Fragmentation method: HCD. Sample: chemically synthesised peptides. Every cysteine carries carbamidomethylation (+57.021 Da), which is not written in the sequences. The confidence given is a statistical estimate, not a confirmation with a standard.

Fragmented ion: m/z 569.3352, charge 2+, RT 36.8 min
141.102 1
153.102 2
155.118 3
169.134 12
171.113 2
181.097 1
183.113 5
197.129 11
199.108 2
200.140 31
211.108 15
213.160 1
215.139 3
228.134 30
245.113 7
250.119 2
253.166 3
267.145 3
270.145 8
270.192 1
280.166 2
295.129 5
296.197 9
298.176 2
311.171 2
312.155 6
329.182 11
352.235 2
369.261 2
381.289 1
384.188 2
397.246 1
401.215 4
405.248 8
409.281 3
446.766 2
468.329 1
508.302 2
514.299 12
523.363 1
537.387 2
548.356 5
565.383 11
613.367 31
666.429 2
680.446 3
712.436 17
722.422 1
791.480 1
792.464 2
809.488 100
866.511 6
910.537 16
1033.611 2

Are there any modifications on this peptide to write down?
The answer is no.

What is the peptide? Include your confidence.
NLTPVVLRPE
Reliability: 99%

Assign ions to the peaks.
169.134  internal PV-CO
171.113  internal TP-CO
181.097  internal TP-H2O
197.129  internal PV
199.108  internal TP
200.140  a2
211.108  b2-NH3
213.160  internal VL
215.139  internal LT
228.134  b2
245.113  y2
270.192  internal LR
280.166  internal TPV-H2O
296.197  internal PVV
298.176  internal TPV
311.171  b3-H2O
312.155  b3-NH3
329.182  b3
369.261  internal VLR
384.188  y3-NH3
397.246  internal TPVV
401.215  y3
405.248  y7^2
409.281  internal PVVL
446.766  y8-H2O^2
468.329  internal VVLR
514.299  y4
565.383  internal PVVLR
613.367  y5
712.436  y6
791.480  y7-H2O
792.464  y7-NH3
809.488  y7
910.537  y8

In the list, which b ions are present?
b2 and b3.

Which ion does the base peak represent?
The ion observed at m/z 809.488 is y7. It represents the last 7 residues (PVVLRPE), charge 1+.

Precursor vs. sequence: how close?
theoretical_mz=569.3350; error=+0.4 ppm.